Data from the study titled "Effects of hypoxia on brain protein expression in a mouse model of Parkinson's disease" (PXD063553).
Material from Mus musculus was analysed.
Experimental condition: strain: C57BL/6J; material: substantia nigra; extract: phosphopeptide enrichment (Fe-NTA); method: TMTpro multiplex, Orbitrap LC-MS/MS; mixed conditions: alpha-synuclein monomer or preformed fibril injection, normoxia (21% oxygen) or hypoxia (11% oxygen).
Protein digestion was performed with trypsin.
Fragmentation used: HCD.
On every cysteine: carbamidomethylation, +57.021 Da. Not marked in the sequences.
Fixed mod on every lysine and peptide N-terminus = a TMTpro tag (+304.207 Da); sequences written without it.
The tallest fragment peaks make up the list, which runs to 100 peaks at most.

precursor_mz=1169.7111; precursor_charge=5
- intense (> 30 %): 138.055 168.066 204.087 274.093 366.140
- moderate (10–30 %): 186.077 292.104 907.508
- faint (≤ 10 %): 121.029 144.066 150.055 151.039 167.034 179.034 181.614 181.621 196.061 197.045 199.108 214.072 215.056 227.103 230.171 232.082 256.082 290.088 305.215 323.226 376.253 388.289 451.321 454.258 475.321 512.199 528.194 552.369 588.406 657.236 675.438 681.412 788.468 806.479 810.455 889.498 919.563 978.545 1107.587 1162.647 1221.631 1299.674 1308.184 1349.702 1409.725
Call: AVISMLNETMNEAPEETK with an N-glycan of about 3227 Da, composition not settled, taking the precursor as the M+2 isotope peak 90%
Identified fragments: HexNAc fragment oxonium = 138.055; HexNAc fragment oxonium = 144.066; HexNAc-2H2O oxonium = 168.066; HexNAc-H2O oxonium = 186.077; int PE-CO = 199.108; HexNAc oxonium = 204.087; int PE = 227.103; NeuAc-H2O oxonium = 274.093; NeuAc oxonium = 292.104; whole tag = 305.215; HexHexNAc oxonium = 366.140; b1 = 376.253; y1 = 451.321; y5++ = 454.258; b2 = 475.321; HexHexNAcFuc oxonium = 512.199; Hex2HexNAc oxonium = 528.194; y2 = 552.369; b3 = 588.406; HexHexNAcNeuAc oxonium = 657.236; b4 = 675.438; y3 = 681.412; b5-H2O = 788.468; b5 = 806.479; y4 = 810.455; y5-H2O = 889.498; y5 = 907.508; b6 = 919.563; y6 = 978.545; y7 = 1107.587; b8 = 1162.647; y8 = 1221.631; Y0++ = 1308.184; Y1++ = 1409.725